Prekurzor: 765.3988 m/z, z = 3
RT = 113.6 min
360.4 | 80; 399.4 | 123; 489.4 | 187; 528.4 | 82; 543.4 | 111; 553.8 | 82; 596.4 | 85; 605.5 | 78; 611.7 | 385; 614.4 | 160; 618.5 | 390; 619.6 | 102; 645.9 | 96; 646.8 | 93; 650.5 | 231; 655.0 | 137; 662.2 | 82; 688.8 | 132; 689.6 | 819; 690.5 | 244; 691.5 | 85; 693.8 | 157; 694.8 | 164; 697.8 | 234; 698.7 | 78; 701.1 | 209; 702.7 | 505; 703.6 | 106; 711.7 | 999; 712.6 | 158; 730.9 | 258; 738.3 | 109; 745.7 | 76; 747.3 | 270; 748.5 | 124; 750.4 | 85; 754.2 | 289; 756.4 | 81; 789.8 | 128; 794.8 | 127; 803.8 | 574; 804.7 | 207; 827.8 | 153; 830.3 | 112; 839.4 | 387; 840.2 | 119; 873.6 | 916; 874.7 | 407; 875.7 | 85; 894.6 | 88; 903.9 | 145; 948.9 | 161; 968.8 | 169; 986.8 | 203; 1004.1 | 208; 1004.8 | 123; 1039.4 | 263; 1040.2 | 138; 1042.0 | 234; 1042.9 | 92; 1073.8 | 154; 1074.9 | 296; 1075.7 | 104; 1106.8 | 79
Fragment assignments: [(360.4, "y4"), (489.4, "y5"), (618.5, "y6"), (689.6, "y7"), (873.6, "y9"), (986.8, "y10"), (827.8, "y16(2+)"), (948.9, "y18(2+)"), (1042.0, "y19(2+)"), (399.4, "b3"), (528.4, "b4"), (1106.8, "b9"), (611.7, "b10(2+)"), (655.0, "b11(2+)"), (711.7, "b12(2+)"), (803.8, "b14(2+)"), (839.4, "b15(2+)"), (903.9, "b16(2+)"), (1039.4, "b19(2+)"), (1074.9, "b20(2+)"), (702.7, "b12-H2O(2+)"), (619.6, "y6 13C"), (690.5, "y7 13C"), (874.7, "y9 13C")]
Top hit: VLE[Carbamidomethyl]ELHKAEDSLLAAEEAAAK (confidence 0.45); [Carbamidomethyl]-VLEELHKAEDSLLAAEEAAAK (confidence 0.30); VLEE[Carbamidomethyl]LHKAEDSLLAAEEAAAK (confidence 0.10)
Protein match: Isoform 6 of Tropomyosin alpha-1 chain (TPM1, P09493-6); Organism: Homo sapiens; Observed mass: 2293.175 Da

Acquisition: The sample originates from Homo sapiens. The study compares the proteome of ruptured (ulcerated) regions of human carotid atherosclerotic plaques with stable plaque tissue from the same specimens, using the PROTOMAP approach. Experimental condition: material: carotid atherosclerotic plaque tissue; clinical group: carotid atherosclerosis; method: SDS-PAGE in-gel tryptic digest, label-free LC-MS/MS; fraction: gel band 14. The peptides result from digestion with trypsin. Which fragmentation method? CID. MS2 resolution: low (0.5 m/z tolerance).